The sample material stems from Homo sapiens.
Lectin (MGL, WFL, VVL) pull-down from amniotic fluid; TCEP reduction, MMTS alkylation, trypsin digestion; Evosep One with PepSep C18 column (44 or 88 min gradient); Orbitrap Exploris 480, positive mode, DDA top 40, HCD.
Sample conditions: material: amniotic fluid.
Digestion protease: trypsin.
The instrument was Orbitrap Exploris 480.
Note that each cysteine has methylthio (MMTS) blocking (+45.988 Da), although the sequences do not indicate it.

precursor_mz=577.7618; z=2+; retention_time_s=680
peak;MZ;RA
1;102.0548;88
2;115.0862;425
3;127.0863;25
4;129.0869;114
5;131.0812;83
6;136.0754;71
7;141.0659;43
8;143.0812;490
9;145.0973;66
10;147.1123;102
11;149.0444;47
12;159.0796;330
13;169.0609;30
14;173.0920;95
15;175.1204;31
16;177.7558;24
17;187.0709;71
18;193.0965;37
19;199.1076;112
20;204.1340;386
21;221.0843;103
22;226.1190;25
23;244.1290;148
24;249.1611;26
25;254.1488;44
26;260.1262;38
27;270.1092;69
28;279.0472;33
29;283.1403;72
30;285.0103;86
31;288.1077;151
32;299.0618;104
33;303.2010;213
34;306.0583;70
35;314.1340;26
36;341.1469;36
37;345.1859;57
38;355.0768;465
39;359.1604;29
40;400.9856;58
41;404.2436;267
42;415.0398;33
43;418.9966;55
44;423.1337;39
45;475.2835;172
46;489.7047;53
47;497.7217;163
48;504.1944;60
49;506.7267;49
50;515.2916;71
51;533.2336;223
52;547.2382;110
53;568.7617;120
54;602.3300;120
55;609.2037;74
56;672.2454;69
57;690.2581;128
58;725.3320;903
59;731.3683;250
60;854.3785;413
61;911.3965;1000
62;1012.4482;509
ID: AATGECTATVGK - 99%
PTMs: only the fixed ones; Molecular formula: C45H79N13O18S2; Error: -1.5 ppm; Intensity explained: 65%; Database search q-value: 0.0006; Precursor neutral mass: 1153.509 Da; Residues the ladder does not order: C6-T7
Identified fragments:
| m/z | ion |
|---|---|
| 102.0548 | immonium E |
| 115.0862 | a2 |
| 143.0812 | b2 |
| 145.0973 | AT-CO internal |
| 147.1123 | y1 |
| 169.0609 | GE-H2O internal |
| 173.0920 | AT internal |
| 187.0709 | GE internal |
| 204.1340 | y2 |
| 226.1190 | b3-H2O |
| 244.1290 | b3 |
| 279.0472 | EC internal |
| 283.1403 | b4-H2O |
| 303.2010 | y3 |
| 404.2436 | y4 |
| 423.1337 | CTAT internal |
| 475.2835 | y5 |
| 497.7217 | y10-H2O^2 |
| 506.7267 | y10^2 |
| 533.2336 | y11-H2O^2 |
| 568.7617 | prec-H2O^2 |
| 725.3320 | y7 |
| 854.3785 | y8 |
| 911.3965 | y9 |
| 1012.4482 | y10 |